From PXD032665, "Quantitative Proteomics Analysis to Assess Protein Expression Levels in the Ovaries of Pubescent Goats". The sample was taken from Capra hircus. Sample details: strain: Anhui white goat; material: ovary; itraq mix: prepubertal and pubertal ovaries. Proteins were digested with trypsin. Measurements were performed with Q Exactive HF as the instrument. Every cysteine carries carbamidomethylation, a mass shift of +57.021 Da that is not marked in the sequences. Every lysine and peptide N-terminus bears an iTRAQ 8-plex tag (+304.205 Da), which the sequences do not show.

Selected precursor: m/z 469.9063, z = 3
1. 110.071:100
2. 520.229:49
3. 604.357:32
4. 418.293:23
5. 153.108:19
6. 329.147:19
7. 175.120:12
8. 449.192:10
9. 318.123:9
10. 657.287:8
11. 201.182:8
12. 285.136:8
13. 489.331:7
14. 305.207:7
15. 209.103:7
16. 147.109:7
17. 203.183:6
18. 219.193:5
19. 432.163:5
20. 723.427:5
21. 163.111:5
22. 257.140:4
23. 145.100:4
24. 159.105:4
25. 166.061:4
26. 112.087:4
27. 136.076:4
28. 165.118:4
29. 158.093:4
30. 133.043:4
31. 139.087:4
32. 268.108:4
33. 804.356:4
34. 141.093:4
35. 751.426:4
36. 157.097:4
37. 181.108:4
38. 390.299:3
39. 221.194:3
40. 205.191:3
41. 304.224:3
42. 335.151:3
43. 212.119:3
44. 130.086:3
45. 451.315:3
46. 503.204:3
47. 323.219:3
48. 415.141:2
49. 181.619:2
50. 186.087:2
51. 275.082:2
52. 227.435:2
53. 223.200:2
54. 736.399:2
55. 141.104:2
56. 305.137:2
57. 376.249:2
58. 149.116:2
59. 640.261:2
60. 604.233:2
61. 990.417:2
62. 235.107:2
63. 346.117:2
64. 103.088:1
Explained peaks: imm. H (110.071) | imm. R-NH3 (112.087) | imm. C(cam) (133.043) | y1-NH3 (158.093) | y1 (175.120) | int. HA-CO (181.108) | int. AN (186.087) | int. HA (209.103) | int. FH-CO (257.140) | int. NC (275.082) | int. FH (285.136) | y2-NH3 (318.123) | y5++ (329.147) | y2 (335.151) | int. ANC (346.117) | a1 (390.299) | b1 (418.293) | y3-NH3 (432.163) | y3 (449.192) | b2 (489.331) | y4-NH3 (503.204) | y4 (520.229) | b3 (604.357) | y5-NH3 (640.261) | y5 (657.287) | a4 (723.427) | b4 (751.426) | y6 (804.356) | y8 (990.417)
Interpretation: LADFHANCR (99%)
Molecular formula: C53[13C]7H94N19[15N]O17S; Precursor mass error: -4.3 ppm; Backbone bonds with an ion: 8 of 8; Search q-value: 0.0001; Measured neutral mass: 1406.697 Da; Order not shown by the fragments: none